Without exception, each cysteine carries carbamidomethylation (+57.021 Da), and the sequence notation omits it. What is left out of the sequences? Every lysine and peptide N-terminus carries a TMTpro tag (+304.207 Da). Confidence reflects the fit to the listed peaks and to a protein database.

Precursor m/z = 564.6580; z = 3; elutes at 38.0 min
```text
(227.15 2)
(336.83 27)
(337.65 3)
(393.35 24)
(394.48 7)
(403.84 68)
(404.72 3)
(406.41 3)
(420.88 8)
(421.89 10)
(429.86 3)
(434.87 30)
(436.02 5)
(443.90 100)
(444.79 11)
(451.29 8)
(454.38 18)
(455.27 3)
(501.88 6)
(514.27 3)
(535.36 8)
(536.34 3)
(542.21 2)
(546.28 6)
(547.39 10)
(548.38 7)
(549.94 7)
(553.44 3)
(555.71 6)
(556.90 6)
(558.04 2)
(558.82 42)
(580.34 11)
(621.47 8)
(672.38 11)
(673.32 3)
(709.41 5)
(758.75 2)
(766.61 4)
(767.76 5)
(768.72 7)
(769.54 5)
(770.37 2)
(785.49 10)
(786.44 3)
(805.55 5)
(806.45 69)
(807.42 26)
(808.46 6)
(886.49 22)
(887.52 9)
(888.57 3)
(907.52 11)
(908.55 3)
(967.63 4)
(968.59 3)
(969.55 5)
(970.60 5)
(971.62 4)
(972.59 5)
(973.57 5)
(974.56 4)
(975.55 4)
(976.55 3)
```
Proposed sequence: MVHLTPEEK (confidence 99%)
Formula: C63[13C]14H128N14[15N]4O21S | Matched intensity: 73% | Backbone bonds with an ion: 7 of 8 | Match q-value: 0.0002 | Measured neutral mass: 1690.952 Da | Residues the ladder does not order: M1-V2
Fragment matches:
443.90,b5^2+
806.45,y4
403.84,y4^2+
558.82,prec-18^3+
434.87,b5-18^2+
336.83,b3^2+
807.42,y4 isotope
393.35,b4^2+
886.49,b5
454.38,y5^2+
580.34,y2
907.52,y5
672.38,b3
785.49,b4
887.52,b5 isotope
451.29,y1
535.36,b2
621.47,b8^2+
556.90,b7^2+
709.41,y3
673.32,b3 isotope
786.44,b4 isotope
908.55,y5 isotope
536.34,b2 isotope

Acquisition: Origin (species): Homo sapiens. Digested with trypsin. The spectra were recorded with CID fragmentation. Expect fragment mass errors of up to 0.5 m/z.